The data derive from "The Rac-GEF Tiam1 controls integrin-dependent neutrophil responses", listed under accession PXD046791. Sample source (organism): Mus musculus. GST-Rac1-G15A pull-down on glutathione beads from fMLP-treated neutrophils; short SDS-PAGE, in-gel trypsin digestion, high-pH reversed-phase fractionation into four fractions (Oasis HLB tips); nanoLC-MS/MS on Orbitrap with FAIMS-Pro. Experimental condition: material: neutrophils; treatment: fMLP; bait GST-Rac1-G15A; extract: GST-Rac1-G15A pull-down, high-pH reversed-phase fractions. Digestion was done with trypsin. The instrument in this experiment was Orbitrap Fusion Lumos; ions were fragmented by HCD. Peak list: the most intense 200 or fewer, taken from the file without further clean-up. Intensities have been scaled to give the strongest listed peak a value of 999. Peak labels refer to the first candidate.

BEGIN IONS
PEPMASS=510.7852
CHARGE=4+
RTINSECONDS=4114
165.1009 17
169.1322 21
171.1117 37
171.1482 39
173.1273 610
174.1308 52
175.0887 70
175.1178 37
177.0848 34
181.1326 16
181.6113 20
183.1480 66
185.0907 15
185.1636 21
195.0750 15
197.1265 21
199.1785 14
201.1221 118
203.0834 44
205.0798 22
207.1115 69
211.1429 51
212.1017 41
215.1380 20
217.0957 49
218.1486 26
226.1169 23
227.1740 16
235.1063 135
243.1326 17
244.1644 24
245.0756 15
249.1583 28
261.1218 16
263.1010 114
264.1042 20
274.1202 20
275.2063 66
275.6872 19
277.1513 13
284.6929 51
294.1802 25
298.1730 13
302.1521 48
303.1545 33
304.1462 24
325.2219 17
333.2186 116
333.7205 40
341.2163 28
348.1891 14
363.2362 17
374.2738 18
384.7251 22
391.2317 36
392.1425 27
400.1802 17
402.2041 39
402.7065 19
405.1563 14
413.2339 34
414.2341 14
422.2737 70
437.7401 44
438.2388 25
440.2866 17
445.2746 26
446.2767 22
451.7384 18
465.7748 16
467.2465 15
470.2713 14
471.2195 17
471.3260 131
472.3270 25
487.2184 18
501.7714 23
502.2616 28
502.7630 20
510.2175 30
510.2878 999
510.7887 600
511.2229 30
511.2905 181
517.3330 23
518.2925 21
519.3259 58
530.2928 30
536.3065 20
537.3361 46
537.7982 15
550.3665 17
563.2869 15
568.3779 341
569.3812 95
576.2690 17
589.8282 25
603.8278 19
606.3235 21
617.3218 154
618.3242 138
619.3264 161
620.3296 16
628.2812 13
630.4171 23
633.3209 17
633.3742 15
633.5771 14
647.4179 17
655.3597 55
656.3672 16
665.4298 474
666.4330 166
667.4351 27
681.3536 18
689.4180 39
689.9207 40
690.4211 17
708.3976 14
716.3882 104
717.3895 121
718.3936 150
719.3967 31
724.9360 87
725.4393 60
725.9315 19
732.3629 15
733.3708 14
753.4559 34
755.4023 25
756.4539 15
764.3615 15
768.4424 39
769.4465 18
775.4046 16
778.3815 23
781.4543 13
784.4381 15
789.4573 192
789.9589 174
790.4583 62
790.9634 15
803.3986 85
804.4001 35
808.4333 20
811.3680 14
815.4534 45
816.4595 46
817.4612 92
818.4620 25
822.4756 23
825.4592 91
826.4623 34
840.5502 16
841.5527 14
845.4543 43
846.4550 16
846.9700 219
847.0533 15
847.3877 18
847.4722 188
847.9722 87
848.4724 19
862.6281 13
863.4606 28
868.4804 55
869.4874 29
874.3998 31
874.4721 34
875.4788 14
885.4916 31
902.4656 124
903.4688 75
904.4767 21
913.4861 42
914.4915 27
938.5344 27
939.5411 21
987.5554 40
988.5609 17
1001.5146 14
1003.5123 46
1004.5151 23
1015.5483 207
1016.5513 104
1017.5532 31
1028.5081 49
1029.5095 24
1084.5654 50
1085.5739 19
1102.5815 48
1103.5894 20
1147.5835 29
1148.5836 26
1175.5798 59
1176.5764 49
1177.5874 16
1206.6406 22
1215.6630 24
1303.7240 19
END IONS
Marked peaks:
  275.21 y2
  374.27 y3
  471.33 y4
  568.38 y5
  284.69 y5²⁺
  665.43 y6
  333.22 y6²⁺
  825.46 y7
  413.23 y7²⁺
  938.53 y8
  689.42 y12²⁺
  724.94 y13²⁺
  789.46 y14²⁺
  846.97 y15²⁺
  201.12 b2
  348.19 b3
  1003.51 b9
  502.26 b9²⁺
  1102.58 b10
  1215.66 b11
  808.43 y7-NH3
  1084.57 b10-H2O
  173.13 a2
  510.79 p⁴⁺
  169.13 int(PV-CO)
  171.11 int(AV)
  197.13 int(PV)
  235.11 int(FD-CO)
  245.08 int(DE)
  263.10 int(FD)
  274.12 int(LC[Carbamidomethyl])
  294.18 int(PPV)
  325.22 int(PVK)
  391.23 int(PPPV)
  392.14 int(FDE)
  422.27 int(PPVK)
  470.27 int(EAIR)
  519.33 int(PPPVK)
  174.13 a2 iso1
  264.10 int(FD) iso1
  333.72 y6²⁺ iso1
  472.33 y4 iso1
  502.76 b9²⁺ iso1
  569.38 y5 iso1
  666.43 y6 iso1
  667.44 y6 iso2
  689.92 y12²⁺ iso1
  690.42 y12²⁺ iso2
  725.44 y13²⁺ iso1
  789.96 y14²⁺ iso1
  790.46 y14²⁺ iso2
  790.96 y14²⁺ iso3
  826.46 y7 iso1
  847.47 y15²⁺ iso1
  847.97 y15²⁺ iso2
  848.47 y15²⁺ iso3
  939.54 y8 iso1
  1004.52 b9 iso1
  1085.57 b10-H2O iso1
  1103.59 b10 iso1
Proposed sequence: TVFDEAIRAVLC[Carbamidomethyl]PPPVKK 99%
Modified residues: carbamidomethylation on C12
Calculated monoisotopic mass: 2039.1238 Da
Matched intensity: 47%
Bond coverage: 13 of 17
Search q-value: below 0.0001
Precursor neutral mass: 2039.112 Da